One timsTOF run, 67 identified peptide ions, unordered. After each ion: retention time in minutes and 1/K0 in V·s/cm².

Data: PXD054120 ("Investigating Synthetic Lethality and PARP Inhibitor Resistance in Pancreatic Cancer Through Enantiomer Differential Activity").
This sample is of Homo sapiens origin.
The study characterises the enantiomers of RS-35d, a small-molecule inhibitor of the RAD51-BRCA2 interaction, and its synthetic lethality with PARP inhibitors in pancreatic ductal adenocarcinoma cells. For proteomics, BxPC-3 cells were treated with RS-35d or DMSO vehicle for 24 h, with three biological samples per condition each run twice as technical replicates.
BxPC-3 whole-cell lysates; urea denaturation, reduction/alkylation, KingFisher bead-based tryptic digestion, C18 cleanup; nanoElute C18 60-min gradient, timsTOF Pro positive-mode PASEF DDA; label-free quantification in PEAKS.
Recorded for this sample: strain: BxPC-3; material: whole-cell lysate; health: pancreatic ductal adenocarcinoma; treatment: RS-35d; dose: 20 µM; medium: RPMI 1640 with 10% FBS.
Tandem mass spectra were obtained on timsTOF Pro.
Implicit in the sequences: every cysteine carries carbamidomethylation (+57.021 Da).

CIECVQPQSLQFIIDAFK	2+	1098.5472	58.0	1.244
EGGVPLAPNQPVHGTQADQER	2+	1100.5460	23.0	1.186
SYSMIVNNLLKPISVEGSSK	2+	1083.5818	45.4	1.261
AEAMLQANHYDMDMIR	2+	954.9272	34.2	1.150
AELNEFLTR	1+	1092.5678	33.1	1.263
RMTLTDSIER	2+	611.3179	22.5	0.924
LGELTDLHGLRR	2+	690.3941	25.6	1.019
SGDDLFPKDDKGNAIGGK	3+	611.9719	22.8	0.873
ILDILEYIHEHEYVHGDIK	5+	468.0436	43.8	0.816
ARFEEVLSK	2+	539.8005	21.2	0.862
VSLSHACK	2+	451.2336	7.9	0.824
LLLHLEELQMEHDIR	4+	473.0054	38.5	0.821
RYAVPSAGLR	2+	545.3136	20.2	0.881
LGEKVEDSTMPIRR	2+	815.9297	20.9	1.103
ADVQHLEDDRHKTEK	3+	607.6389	7.7	0.831
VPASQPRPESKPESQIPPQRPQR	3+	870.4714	16.9	1.048
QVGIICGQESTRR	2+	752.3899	17.8	1.040
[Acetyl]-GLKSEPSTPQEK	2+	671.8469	25.5	1.005
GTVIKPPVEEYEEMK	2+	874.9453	30.6	1.113
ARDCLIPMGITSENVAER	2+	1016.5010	35.2	1.184
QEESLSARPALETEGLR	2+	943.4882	27.8	1.164
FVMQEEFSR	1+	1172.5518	30.6	1.254
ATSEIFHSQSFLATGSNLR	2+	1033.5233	35.2	1.208
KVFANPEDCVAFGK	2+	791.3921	28.3	1.042
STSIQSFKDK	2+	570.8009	15.2	0.901
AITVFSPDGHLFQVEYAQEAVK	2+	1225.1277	44.9	1.308
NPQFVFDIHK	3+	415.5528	31.8	0.726
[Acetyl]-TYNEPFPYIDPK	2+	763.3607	31.5	1.053
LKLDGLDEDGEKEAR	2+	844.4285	22.9	1.070
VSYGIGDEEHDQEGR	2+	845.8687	19.6	1.080
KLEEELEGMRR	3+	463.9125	20.6	0.771
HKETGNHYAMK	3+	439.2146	7.0	0.761
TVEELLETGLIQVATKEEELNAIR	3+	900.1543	58.8	0.999
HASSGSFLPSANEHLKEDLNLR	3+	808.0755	31.1	0.987
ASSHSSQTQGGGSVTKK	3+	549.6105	3.9	0.831
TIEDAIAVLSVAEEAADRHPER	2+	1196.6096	45.8	1.384
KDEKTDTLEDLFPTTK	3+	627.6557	34.0	0.838
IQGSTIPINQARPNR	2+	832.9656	21.0	1.114
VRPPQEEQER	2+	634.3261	12.0	0.930
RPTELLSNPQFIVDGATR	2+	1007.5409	37.3	1.192
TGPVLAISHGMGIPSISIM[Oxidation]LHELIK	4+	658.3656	48.8	0.974
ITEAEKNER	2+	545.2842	9.5	0.874
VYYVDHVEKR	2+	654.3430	16.0	0.968
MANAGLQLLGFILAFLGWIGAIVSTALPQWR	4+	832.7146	59.3	1.091
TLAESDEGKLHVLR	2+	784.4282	22.5	1.081
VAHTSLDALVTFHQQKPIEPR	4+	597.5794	30.3	0.912
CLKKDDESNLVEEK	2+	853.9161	15.6	1.058
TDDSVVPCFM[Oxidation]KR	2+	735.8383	30.9	1.015
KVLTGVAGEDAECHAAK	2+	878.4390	15.9	1.101
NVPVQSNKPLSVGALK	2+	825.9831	26.0	1.087
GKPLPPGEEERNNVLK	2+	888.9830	17.8	1.106
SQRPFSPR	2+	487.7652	12.4	0.823
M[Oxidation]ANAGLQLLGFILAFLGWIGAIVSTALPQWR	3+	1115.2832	59.2	1.349
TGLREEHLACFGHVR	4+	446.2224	21.3	0.779
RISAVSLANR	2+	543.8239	18.4	0.881
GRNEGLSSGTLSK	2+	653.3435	14.4	0.930
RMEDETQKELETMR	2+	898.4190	22.3	1.092
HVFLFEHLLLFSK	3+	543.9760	48.3	0.855
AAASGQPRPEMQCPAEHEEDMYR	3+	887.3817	22.1	0.966
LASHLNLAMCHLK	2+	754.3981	25.3	1.091
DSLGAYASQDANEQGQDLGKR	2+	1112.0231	24.9	1.273
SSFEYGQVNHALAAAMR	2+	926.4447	35.0	1.183
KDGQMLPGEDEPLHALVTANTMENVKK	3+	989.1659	35.5	1.159
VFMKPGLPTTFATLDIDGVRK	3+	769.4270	42.0	1.090
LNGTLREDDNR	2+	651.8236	13.4	0.933
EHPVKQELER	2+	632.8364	11.2	0.957
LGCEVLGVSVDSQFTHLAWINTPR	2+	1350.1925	50.3	1.154